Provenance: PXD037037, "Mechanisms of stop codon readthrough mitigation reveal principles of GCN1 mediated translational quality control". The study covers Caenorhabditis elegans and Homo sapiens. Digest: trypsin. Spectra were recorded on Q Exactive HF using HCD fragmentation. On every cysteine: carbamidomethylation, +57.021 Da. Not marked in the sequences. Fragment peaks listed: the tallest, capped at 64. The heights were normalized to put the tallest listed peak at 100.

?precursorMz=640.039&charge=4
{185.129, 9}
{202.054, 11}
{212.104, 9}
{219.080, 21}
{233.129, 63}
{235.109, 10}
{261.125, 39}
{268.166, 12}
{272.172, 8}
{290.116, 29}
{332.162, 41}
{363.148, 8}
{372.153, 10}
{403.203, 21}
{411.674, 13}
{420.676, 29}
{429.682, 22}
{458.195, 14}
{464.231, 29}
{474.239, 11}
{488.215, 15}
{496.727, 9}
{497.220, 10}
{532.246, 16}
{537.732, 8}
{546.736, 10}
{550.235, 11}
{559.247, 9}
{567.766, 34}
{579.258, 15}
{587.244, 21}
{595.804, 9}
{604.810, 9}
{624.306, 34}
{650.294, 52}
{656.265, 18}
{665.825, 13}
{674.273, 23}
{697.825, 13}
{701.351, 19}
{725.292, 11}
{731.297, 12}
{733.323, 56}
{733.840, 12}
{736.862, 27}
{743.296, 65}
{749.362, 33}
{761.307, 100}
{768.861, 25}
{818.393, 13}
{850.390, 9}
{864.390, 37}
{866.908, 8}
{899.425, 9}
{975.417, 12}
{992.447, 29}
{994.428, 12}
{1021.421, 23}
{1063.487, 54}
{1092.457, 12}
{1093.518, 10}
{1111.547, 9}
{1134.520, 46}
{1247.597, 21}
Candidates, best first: unassigned
Measured neutral mass: 2556.127 Da